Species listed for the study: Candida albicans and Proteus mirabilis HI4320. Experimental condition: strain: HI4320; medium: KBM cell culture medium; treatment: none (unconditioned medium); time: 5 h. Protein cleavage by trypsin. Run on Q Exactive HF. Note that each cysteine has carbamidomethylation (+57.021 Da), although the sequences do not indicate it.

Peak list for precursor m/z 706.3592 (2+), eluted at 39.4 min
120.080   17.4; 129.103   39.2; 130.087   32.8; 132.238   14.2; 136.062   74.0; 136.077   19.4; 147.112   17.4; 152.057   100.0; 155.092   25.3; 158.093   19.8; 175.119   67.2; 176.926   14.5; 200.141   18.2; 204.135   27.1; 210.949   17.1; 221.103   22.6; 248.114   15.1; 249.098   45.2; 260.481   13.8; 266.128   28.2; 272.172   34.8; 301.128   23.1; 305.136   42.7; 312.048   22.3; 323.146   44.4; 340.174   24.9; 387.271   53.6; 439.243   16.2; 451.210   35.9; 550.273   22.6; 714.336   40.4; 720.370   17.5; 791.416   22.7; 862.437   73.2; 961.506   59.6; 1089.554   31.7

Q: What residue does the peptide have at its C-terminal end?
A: It is arginine (R).

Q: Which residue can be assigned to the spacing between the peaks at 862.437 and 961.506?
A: The separation is 99.069, consistent with valine (V) at residue mass 99.068.

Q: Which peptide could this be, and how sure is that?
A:
* GQHQVAAMSDIVR: 0.99

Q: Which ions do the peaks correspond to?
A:
175.119,y1
387.271,y3
720.370,y6
791.416,y7
862.437,y8
961.506,y9
1089.554,y10
323.146,b3
451.210,b4
550.273,b5
305.136,b3-H2O
158.093,a2

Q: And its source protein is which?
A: Immunoglobulin-binding regulator (ibrB, B4EVK8, Proteus mirabilis), residues 155 to 167.

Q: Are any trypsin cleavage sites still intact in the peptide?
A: No missed sites.

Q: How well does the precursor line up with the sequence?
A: The error is 0.0 ppm relative to the theoretical m/z of 706.3592.